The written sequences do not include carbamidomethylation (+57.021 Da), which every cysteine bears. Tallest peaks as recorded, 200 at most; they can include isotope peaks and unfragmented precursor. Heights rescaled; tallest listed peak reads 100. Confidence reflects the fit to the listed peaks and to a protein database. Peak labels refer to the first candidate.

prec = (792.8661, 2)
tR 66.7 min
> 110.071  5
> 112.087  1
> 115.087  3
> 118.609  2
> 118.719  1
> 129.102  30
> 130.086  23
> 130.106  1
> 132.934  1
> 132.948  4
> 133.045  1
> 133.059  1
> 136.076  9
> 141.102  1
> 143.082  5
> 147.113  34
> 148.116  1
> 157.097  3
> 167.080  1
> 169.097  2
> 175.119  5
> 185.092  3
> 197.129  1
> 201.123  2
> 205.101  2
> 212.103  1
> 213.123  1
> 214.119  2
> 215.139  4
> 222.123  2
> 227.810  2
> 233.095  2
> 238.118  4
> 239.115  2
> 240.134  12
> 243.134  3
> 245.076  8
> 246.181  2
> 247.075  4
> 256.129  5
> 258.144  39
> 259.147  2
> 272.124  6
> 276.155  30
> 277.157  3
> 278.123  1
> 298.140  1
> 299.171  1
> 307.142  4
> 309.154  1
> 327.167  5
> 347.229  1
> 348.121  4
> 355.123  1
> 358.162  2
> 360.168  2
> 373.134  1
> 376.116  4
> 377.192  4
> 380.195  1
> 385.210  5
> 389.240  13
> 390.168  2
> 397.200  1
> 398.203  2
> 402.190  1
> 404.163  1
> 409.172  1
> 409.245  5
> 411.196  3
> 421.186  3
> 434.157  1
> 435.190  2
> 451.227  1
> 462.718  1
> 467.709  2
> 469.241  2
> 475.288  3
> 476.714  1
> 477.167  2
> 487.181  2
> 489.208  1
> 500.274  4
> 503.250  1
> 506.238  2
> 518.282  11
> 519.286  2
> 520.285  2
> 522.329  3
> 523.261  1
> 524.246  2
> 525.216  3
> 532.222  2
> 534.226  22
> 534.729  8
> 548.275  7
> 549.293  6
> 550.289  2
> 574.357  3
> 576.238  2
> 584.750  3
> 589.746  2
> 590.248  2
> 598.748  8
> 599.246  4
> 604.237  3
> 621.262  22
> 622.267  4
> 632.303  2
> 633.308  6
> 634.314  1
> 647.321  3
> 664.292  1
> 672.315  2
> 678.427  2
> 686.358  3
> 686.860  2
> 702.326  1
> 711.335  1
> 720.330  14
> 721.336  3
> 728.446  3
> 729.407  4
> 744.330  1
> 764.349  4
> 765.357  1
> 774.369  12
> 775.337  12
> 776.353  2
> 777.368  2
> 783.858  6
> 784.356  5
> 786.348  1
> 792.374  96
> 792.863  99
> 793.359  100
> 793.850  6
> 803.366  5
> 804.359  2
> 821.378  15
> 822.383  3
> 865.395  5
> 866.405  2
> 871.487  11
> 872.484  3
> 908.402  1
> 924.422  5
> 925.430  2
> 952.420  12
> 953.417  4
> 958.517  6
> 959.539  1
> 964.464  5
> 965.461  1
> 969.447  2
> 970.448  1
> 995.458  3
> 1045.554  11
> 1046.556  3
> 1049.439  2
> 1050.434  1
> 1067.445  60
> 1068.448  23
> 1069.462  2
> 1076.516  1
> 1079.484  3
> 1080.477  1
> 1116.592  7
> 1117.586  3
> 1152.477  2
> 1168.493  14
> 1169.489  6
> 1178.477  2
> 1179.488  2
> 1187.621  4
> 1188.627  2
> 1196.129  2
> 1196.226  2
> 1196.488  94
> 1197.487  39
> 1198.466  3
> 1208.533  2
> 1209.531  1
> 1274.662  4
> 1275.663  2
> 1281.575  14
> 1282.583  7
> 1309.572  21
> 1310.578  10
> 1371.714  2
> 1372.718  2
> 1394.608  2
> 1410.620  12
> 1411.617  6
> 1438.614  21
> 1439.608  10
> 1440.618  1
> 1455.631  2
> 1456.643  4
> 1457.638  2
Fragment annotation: 112.087 immonium R-NH3; 129.102 y1-H2O+; 130.086 y1-NH3+; 130.106 y1-H2O+ iso1; 136.076 immonium Y; 147.113 y1+; 148.116 y1+ iso1; 201.123 internal VT; 205.101 internal TM-CO; 215.139 internal EI-CO; 233.095 internal TM; 243.134 internal EI; 245.076 internal ED; 247.075 internal MD; 258.144 y2-H2O+; 259.147 y2-H2O+ iso1; 276.155 y2+; 277.157 y2+ iso1; 348.121 internal TMD; 358.162 internal DEI; 360.168 b3-NH3+; 376.116 internal MDE; 377.192 b3+; 389.240 y3+; 402.190 b7-H2O++; 411.196 b7++; 467.709 b8-H2O++; 476.714 b8++; 477.167 internal TMDE; 489.208 b4-NH3+; 500.274 y4-H2O+; 506.238 b4+; 518.282 y4+; 519.286 y4+ iso1; 525.216 b9-H2O++; 534.226 b9++; 534.729 b9++ iso1; 589.746 b10-H2O++; 590.248 b10-H2O++ iso1; 598.748 b10++; 599.246 b10++ iso1; 604.237 b5-NH3+; 621.262 b5+; 622.267 b5+ iso1; 633.308 y5+; 634.314 y5+ iso1; 702.326 b6-H2O+; 711.335 y12++; 720.330 b6+; 721.336 b6+ iso1; 764.349 y6+; 765.357 y6+ iso1; 783.858 p-H2O++; 784.356 p-H2O++ iso1; 792.863 p++; 793.359 p++ iso1; 803.366 b7-H2O+; 804.359 b7-NH3+; 821.378 b7+; 822.383 b7+ iso1; 865.395 y7+; 866.405 y7+ iso1; 924.422 a8+; 925.430 a8+ iso1; 952.420 b8+; 953.417 b8+ iso1; 964.464 y8+; 965.461 y8+ iso1; 1049.439 b9-H2O+; 1050.434 b9-H2O+ iso1; 1067.445 b9+; 1068.448 b9+ iso1; 1079.484 y9+; 1168.493 a10+; 1169.489 a10+ iso1; 1178.477 b10-H2O+; 1179.488 b10-H2O+ iso1; 1196.488 b10+; 1197.487 b10+ iso1; 1208.533 y10+; 1209.531 y10+ iso1; 1281.575 a11+; 1282.583 a11+ iso1; 1309.572 b11+; 1310.578 b11+ iso1; 1410.620 a12+; 1411.617 a12+ iso1; 1438.614 b12+; 1439.608 b12+ iso1; 1440.618 b12+ iso2
Possible identities:
1. YGREDVTMDEIEK (confidence 99%)
Chemical formula: C66H105N17O26S
Precursor mass error: +2.5 ppm
Matched intensity: 71%
Cleavages seen: 11 of 12
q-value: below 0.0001
Observed mass: 1583.718 Da
Residues the ladder does not order: G2-R3

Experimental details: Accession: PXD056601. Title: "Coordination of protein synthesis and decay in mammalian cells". Organism(s): Mus musculus. The peptides come from proteins digested with trypsin. Acquisition: HCD on Orbitrap Exploris 480.